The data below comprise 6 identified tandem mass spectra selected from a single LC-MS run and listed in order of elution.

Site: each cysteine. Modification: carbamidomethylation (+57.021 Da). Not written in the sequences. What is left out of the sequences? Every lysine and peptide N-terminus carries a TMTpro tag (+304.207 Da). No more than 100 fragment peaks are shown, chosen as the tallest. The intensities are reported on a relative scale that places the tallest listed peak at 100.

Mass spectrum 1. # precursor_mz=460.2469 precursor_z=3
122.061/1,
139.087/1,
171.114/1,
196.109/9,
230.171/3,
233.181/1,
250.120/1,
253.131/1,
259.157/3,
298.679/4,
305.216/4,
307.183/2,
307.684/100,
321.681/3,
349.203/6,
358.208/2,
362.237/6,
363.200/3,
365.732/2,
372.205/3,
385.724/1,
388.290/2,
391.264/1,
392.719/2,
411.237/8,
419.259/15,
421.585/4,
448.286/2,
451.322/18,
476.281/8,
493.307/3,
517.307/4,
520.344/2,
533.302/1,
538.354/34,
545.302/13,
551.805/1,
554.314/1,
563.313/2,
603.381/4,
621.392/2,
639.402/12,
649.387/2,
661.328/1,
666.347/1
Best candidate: GGGS(+79.97)PTSK
P(correct): 90%
Other contenders: GGGSPT(+79.97)SK (prob. 5%)
Ions assigned for the first candidate: whole tag (305.22); b1 (362.24); a2 (391.26); b2 (419.26); a3 (448.29); y1 (451.32); b3 (476.28); y2-H2O (520.34); y2 (538.35); b4-H3PO4 (545.30); y3-H2O (621.39); y3 (639.40)

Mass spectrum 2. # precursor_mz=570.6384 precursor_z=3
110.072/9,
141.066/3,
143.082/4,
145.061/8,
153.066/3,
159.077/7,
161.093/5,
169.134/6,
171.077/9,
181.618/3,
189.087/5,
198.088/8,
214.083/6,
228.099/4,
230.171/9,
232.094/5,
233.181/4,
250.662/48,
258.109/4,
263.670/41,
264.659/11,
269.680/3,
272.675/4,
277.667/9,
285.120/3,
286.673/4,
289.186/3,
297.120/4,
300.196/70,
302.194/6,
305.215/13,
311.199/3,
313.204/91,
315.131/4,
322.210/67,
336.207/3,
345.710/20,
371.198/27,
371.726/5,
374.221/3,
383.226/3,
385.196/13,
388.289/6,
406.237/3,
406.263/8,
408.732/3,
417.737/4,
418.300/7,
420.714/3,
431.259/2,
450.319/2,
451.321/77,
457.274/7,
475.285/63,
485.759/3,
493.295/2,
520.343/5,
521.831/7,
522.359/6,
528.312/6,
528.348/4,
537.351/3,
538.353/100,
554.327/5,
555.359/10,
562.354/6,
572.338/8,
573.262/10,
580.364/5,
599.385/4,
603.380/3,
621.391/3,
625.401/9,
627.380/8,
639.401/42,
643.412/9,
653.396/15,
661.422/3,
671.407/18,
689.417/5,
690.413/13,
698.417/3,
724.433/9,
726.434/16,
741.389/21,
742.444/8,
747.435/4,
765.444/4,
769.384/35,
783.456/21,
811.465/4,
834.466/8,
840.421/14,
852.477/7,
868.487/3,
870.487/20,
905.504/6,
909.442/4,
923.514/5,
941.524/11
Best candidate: TS(+79.97)PVASGSTSK
P(correct): 99%
Ions assigned: SGS-H2O internal (214.08); SGS internal (232.09); y2²⁺ (269.68); whole tag (305.22); y3-H2O²⁺ (311.20); y5-H2O²⁺ (383.23); b1 (406.26); y1 (451.32); b2-H3PO4 (475.29); y2-H2O (520.34); y2 (538.35); b3-H3PO4 (572.34); b2 (573.26); y3-H2O (621.39); y3 (639.40); b4-H3PO4 (671.41); y4 (726.43); a4 (741.39); b5-H3PO4 (742.44); y5-H2O (765.44); b4 (769.38); y5 (783.46); b5 (840.42); y6-H2O (852.48); y6 (870.49); b6-H2O (909.44); y7-H2O (923.51); y7 (941.52)

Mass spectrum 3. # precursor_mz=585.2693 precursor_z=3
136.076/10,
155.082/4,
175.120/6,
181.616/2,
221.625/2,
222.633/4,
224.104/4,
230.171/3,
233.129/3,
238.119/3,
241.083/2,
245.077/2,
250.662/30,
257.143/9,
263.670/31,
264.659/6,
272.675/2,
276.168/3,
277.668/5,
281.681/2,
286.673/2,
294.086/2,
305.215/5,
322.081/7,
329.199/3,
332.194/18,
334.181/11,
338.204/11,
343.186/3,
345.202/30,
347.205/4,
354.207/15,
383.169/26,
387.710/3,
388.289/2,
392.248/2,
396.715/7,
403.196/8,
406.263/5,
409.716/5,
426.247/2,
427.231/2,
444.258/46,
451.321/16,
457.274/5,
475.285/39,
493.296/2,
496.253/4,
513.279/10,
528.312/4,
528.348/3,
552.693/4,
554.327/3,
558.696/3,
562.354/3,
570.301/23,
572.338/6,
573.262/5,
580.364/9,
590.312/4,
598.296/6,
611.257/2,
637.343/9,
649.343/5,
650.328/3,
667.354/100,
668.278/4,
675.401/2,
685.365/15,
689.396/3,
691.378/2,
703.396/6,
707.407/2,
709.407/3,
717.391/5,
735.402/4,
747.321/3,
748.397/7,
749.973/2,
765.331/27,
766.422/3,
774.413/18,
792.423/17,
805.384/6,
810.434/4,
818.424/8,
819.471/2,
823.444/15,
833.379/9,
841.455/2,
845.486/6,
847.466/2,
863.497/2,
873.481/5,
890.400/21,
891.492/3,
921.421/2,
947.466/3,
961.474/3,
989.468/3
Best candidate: TS(+79.97)PYGVPGS(+79.97)PATR
P(correct): 99%
Ions assigned: Y immonium (136.08); PG internal (155.08); y1 (175.12); y4²⁺ (222.63); y5-H3PO4²⁺ (257.14); y2 (276.17); whole tag (305.22); PGS(+79.97) internal (322.08); y7-H3PO4²⁺ (334.18); y3 (347.21); y7²⁺ (383.17); b1 (406.26); y4-H2O (426.25); y4-NH3 (427.23); y4 (444.26); b2-H3PO4 (475.29); y5-H3PO4 (513.28); y6-H3PO4 (570.30); b3-H3PO4 (572.34); b2 (573.26); y5 (611.26); y7-H3PO4 (667.35); y6 (668.28); b4-H3PO4 (735.40); y7-H2O (747.32); y7 (765.33); y8-H3PO4 (766.42); b5-H3PO4 (792.42); a4 (805.38); y9-H3PO4 (823.44); b4 (833.38); b5 (890.40); b6-H3PO4 (891.49); y9 (921.42); a6 (961.47); b6 (989.47)

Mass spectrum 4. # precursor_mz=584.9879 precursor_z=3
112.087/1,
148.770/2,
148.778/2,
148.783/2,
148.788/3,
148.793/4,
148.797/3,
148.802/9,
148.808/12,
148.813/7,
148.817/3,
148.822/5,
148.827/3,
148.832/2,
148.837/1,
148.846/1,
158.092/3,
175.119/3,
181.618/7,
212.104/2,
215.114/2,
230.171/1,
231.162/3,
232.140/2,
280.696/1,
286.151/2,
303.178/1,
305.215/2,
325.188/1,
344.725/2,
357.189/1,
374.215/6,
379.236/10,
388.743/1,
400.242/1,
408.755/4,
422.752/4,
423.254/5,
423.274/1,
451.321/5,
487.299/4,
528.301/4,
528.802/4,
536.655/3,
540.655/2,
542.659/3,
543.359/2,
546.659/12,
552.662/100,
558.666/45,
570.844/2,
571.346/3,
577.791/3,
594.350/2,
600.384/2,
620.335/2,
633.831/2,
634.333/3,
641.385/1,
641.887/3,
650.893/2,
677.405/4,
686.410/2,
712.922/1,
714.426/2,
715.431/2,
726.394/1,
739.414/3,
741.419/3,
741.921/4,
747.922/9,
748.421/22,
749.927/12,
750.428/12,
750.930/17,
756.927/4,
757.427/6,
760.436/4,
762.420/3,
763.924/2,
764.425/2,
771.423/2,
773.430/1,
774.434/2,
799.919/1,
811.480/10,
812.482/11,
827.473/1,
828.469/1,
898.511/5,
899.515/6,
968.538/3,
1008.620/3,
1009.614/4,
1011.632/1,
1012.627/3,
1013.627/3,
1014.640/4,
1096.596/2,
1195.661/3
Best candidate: RVQS(+79.97)SPNLLAAGR
P(correct): 90%
Ions assigned: R-NH3 immonium (112.09); y1-NH3 (158.09); y1 (175.12); y2-NH3 (215.11); b1²⁺ (231.16); y2 (232.14); b2²⁺ (280.70); y3-NH3 (286.15); y3 (303.18); whole tag (305.22); b3²⁺ (344.73); y4-NH3 (357.19); y4 (374.22); b4-H3PO4²⁺ (379.24); b5-H3PO4²⁺ (422.75); y5 (487.30); b7-H3PO4²⁺ (528.30); b7-H3PO4²⁺ M+1 (528.80); b2-NH3 (543.36); y6 (600.38); b8²⁺ (633.83); b9-H3PO4²⁺ (641.39); y7 (714.43); y8 (811.48); y9 (898.51)

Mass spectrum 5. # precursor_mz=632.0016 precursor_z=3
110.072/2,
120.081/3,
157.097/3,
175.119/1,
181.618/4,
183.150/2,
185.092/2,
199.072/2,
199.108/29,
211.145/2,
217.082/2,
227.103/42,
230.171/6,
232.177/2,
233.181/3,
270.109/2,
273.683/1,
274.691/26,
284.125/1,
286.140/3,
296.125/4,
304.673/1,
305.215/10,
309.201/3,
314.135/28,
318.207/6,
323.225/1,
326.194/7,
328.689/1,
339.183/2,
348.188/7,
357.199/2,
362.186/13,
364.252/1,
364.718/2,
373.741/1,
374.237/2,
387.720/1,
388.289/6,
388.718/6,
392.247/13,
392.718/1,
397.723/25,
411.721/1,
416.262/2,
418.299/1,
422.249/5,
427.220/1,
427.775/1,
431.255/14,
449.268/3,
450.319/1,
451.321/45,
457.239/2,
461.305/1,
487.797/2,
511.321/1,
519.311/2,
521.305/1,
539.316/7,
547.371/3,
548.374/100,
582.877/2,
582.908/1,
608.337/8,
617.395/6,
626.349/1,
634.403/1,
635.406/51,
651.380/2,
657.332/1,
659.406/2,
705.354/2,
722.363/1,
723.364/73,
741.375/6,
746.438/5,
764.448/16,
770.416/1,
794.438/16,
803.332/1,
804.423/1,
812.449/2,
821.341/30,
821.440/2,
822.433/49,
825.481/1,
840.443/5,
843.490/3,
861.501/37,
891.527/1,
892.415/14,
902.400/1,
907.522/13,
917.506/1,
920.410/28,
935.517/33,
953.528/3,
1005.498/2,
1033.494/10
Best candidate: SFS(+79.97)DVLPESPK
P(correct): 99%
Ions assigned: F immonium (120.08); SP-CO internal (157.10); LP-CO internal (183.15); SP internal (185.09); ES-H2O internal (199.07); PE-CO internal (199.11); LP internal (211.15); ES internal (217.08); PE internal (227.10); y2²⁺ (274.69); PES-H2O internal (296.13); whole tag (305.22); y3-H2O²⁺ (309.20); PES internal (314.14); y3²⁺ (318.21); a1 (364.25); b1 (392.25); y5-H2O²⁺ (422.25); LPES internal (427.22); y5²⁺ (431.26); y1 (451.32); y6²⁺ (487.80); a2 (511.32); b2-H2O (521.31); b2 (539.32); y2 (548.37); b3-H3PO4 (608.34); y3-H2O (617.40); y3 (635.41); b4-H3PO4 (723.36); y4-H2O (746.44); y4 (764.45); b4-H2O (803.33); b4 (821.34); b5-H3PO4 (822.43); y5-H2O (843.49); y5 (861.50); a5 (892.42); b5-H2O (902.40); b5 (920.41); b6-H3PO4 (935.52); a6 (1005.50); b6 (1033.49)

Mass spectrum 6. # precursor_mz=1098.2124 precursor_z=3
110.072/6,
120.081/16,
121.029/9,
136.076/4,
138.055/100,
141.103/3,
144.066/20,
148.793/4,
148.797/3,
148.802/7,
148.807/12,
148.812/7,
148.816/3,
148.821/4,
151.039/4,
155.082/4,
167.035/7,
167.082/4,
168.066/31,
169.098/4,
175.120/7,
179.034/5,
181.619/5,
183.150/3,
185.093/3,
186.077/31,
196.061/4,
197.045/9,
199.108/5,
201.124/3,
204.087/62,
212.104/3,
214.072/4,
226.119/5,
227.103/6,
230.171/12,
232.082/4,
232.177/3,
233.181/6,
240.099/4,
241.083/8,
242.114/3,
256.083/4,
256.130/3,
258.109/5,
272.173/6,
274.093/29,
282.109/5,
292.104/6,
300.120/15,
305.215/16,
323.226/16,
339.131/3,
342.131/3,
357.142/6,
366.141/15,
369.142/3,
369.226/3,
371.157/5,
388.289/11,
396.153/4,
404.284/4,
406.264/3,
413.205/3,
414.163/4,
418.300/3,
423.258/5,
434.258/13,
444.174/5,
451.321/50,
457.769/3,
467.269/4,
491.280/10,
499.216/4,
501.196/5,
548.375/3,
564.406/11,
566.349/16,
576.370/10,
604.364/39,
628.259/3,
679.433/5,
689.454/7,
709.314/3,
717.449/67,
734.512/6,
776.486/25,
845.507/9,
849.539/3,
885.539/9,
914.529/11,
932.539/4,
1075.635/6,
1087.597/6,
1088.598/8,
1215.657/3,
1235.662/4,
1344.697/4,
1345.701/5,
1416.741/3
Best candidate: EGLLPASDQEAGGPSDIFSSSS(+79.97)PLDK
P(correct): 95%
Ions assigned: F immonium (120.08); GGP internal (212.10); EAG-H2O internal (240.10); GPS internal (242.11); PAS internal (256.13); EAG internal (258.11); PSD-H2O internal (282.11); PSD internal (300.12); whole tag (305.22); GPSD internal (357.14); PASD internal (371.16); a1 (406.26); PSDI internal (413.21); y5-H3PO4²⁺ (423.26); b1 (434.26); DQEA internal (444.17); y1 (451.32); b2 (491.28); PASDQ internal (499.22); y2 (566.35); a3 (576.37); b3 (604.36); PASDQE internal (628.26); y3 (679.43); a4 (689.45); b4 (717.45); y4 (776.49); y5-H3PO4 (845.51); b6 (885.54); y6-H3PO4 (932.54); b8 (1087.60); b8 M+1 (1088.60); b9 (1215.66); b10 (1344.70); b10 M+1 (1345.70)

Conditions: Sample: Mus musculus. Protein digestion was performed with trypsin. Note that fragmentation was by HCD.